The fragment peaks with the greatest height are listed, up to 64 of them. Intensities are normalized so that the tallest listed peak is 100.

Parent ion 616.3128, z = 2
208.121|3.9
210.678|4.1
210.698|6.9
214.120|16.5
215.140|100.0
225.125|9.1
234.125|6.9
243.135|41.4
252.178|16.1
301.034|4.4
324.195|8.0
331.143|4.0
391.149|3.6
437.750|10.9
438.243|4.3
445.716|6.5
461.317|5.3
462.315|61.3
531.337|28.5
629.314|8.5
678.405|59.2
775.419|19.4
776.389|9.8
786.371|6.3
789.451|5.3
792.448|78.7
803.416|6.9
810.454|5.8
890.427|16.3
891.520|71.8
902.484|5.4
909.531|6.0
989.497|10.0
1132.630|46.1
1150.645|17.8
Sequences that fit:
* EIVNFS[Phospho]PIAR[Label:13C(6)]: confident, 99%
PTMs: phosphorylation on S6 and a heavy SILAC label on R10 | Chemical formula: C46[13C]6H85N14O18P | Calculated mass: 1230.6105 Da | Matched intensity: 76% | Backbone bonds with an ion: 6 of 9 | Organism: Homo sapiens | Order not shown by the fragments: E1-I2, P7-I8, A9-R10
Marked peaks: VN internal (214.120); a2 (215.140); b2-H2O (225.125); b2 (243.135); y2 (252.178); b3-H2O (324.195); y7 2+ (445.716); y4 (462.315); y5-H3PO4 (531.337); y5 (629.314); y6-H3PO4 (678.405); y6 (776.389); y7-H3PO4 (792.448); y7 (890.427); y8-H3PO4 (891.520); y8 (989.497)

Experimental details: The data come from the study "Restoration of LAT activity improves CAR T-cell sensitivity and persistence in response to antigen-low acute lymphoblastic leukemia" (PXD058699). Sampled organism(s): Homo sapiens. Cleavage enzyme: trypsin. Mass spectrometer used: Q Exactive HF-X. Peaks come from MaxQuant's processed lists, in which most multiply charged fragments are given as 1+.